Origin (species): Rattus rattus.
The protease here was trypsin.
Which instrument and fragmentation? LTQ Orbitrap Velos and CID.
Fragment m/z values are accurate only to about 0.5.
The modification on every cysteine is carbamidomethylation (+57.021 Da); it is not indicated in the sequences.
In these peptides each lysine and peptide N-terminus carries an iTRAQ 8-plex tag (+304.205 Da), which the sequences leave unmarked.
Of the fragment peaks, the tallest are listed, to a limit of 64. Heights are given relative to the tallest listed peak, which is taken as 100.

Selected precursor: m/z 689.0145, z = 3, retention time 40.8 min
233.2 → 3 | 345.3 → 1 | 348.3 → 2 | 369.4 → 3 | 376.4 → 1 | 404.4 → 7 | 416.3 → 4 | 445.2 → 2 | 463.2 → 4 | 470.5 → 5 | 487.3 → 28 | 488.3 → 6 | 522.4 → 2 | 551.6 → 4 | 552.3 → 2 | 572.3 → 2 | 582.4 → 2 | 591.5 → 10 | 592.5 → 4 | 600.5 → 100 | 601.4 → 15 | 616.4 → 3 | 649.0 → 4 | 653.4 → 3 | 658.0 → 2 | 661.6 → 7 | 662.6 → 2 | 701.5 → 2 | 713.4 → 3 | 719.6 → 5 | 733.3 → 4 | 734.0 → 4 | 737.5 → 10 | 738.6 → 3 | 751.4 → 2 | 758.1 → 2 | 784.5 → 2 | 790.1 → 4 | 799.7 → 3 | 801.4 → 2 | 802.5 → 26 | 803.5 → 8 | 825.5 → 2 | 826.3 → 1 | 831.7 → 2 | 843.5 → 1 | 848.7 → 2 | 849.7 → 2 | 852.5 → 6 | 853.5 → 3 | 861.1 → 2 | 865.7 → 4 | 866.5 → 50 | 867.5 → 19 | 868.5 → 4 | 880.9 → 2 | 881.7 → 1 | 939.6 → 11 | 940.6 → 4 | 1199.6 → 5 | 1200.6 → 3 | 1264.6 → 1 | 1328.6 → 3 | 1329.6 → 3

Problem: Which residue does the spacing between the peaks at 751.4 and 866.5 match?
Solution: That is a gap of 115.1, so it matches aspartate (D) (residue mass 115.0).

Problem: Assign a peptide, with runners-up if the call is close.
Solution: VM[Oxidation]EADPYSDHIAAVAR, almost certain, 99%

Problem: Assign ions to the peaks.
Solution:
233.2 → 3 [n/a] | 345.3 → 1 [n/a] | 348.3 → 2 [n/a] | 369.4 → 3 [y7++] | 376.4 → 1 [n/a] | 404.4 → 7 [b1] | 416.3 → 4 [y4] | 445.2 → 2 [n/a] | 463.2 → 4 [n/a] | 470.5 → 5 [n/a] | 487.3 → 28 [y5] | 488.3 → 6 [y5 isotope] | 522.4 → 2 [n/a] | 551.6 → 4 [n/a] | 552.3 → 2 [n/a] | 572.3 → 2 [n/a] | 582.4 → 2 [n/a] | 591.5 → 10 [y11-H2O++] | 592.5 → 4 [n/a] | 600.5 → 100 [y6 or y11++] | 601.4 → 15 [n/a] | 616.4 → 3 [n/a] | 649.0 → 4 [y12-H2O++] | 653.4 → 3 [n/a] | 658.0 → 2 [n/a] | 661.6 → 7 [n/a] | 662.6 → 2 [n/a] | 701.5 → 2 [n/a] | 713.4 → 3 [n/a] | 719.6 → 5 [n/a] | 733.3 → 4 [b10++] | 734.0 → 4 [n/a] | 737.5 → 10 [y7] | 738.6 → 3 [y7 isotope] | 751.4 → 2 [b4] | 758.1 → 2 [y14++] | 784.5 → 2 [n/a] | 790.1 → 4 [b11++] | 799.7 → 3 [n/a] | 801.4 → 2 [n/a] | 802.5 → 26 [n/a] | 803.5 → 8 [n/a] | 825.5 → 2 [n/a] | 826.3 → 1 [n/a] | 831.7 → 2 [n/a] | 843.5 → 1 [n/a] | 848.7 → 2 [n/a] | 849.7 → 2 [n/a] | 852.5 → 6 [y8] | 853.5 → 3 [y8 isotope] | 861.1 → 2 [n/a] | 865.7 → 4 [n/a] | 866.5 → 50 [b5] | 867.5 → 19 [b5 isotope] | 868.5 → 4 [n/a] | 880.9 → 2 [n/a] | 881.7 → 1 [n/a] | 939.6 → 11 [y9] | 940.6 → 4 [y9 isotope] | 1199.6 → 5 [y11] | 1200.6 → 3 [y11 isotope] | 1264.6 → 1 [n/a] | 1328.6 → 3 [b9] | 1329.6 → 3 [n/a]